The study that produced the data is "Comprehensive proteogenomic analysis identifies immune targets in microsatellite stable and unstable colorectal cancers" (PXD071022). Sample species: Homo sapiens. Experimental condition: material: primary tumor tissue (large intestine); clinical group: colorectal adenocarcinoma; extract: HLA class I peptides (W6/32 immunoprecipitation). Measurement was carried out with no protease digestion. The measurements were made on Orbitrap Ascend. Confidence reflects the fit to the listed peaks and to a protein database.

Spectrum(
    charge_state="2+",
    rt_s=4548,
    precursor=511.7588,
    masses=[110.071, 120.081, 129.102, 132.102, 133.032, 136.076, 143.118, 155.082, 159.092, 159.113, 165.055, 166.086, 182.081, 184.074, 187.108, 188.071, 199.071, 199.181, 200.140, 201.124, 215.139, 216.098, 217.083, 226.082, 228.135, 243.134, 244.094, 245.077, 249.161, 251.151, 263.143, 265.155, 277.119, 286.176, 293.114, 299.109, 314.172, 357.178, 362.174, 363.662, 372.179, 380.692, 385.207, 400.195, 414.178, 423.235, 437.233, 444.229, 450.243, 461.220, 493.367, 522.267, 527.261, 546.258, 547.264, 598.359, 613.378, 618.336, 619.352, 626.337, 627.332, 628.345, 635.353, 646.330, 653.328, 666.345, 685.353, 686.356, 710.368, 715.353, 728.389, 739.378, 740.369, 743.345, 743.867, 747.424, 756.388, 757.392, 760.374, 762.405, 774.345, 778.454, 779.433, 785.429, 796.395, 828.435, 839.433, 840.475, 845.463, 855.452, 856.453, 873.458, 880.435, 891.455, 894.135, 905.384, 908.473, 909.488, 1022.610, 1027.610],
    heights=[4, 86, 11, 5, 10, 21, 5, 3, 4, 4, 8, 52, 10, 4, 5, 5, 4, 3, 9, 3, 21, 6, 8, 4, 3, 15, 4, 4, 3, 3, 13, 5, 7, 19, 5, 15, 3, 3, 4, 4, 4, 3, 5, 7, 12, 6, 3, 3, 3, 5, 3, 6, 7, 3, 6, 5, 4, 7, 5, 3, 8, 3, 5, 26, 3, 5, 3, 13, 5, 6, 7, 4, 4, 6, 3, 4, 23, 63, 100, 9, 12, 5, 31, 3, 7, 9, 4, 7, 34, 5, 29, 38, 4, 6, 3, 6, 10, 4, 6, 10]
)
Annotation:
mz,ion
263.143,y2
908.473,y7
244.094,b2
400.195,b3
547.264,b4
646.330,b5
760.374,b6
380.692,b6++
873.458,b7
437.233,b7++
762.405,y6-NH3
226.082,b2-H2O
743.345,b6-NH3
372.179,b6-NH3++
855.452,b7-H2O
216.098,a2
618.336,a5
845.463,a7
120.081,imm F
Assignment: NERFVNLM, 0.99
PTMs: none
Molecular formula: C44H71N13O13S
Monoisotopic mass: 1021.5015 Da
Precursor mass error: +1.5 ppm
Intensity explained: 36%
Backbone bonds with an ion: 7 of 7
Protein: Cullin-4A (CUL4A, Q13619)
Residues: 383-390
Organism: Homo sapiens
Precursor neutral mass: 1021.503 Da
Order not fixed by the main ion series: none